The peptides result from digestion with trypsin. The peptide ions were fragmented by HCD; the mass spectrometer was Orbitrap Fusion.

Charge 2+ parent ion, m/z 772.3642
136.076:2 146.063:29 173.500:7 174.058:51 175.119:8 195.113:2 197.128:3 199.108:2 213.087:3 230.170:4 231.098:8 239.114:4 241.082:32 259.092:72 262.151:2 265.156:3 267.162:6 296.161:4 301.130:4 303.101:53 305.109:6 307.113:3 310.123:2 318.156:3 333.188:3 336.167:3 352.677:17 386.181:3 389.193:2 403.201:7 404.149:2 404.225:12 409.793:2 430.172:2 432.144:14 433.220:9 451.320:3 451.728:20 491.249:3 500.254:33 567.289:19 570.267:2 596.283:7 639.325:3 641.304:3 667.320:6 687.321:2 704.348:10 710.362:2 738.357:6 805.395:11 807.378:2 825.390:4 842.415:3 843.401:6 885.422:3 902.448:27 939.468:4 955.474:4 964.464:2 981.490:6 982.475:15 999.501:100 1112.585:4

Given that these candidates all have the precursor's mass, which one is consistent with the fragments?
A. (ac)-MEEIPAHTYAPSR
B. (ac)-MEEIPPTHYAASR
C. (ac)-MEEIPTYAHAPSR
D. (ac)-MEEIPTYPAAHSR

B ((ac)-MEEIPPTHYAASR). Count of matched b and y ions: 10 for A, 17 for B, 11 for C and 10 for D.

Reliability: 0.99
Marked peaks:
- 136.08: immonium Y
- 146.06: a1
- 174.06: b1
- 175.12: y1
- 195.11: int(PP)
- 199.11: int(PT)
- 231.10: int(EE-CO)
- 239.11: int(TH)
- 241.08: int(EE-H2O)
- 259.09: int(EE)
- 262.15: y2
- 296.16: int(PPT)
- 301.13: int(HY)
- 303.10: b2
- 318.16: int(PTH-H2O)
- 333.19: y3
- 336.17: int(PTH)
- 352.68: y6++
- 403.20: y7++
- 404.15: a3
- 404.23: y4
- 432.14: b3
- 433.22: int(PPTH)
- 451.73: y8++
- 491.25: y9-H2O++
- 500.25: y9++
- 567.29: y5
- 570.27: int(PTHYA)
- 596.28: int(PPTHY)
- 641.30: int(PTHYAA)
- 667.32: int(PPTHYA)
- 687.32: y6-NH3
- 704.35: y6
- 805.40: y7
- 885.42: y8-NH3
- 902.45: y8
- 981.49: y9-H2O
- 982.48: y9-NH3
- 999.50: y9
- 1112.59: y10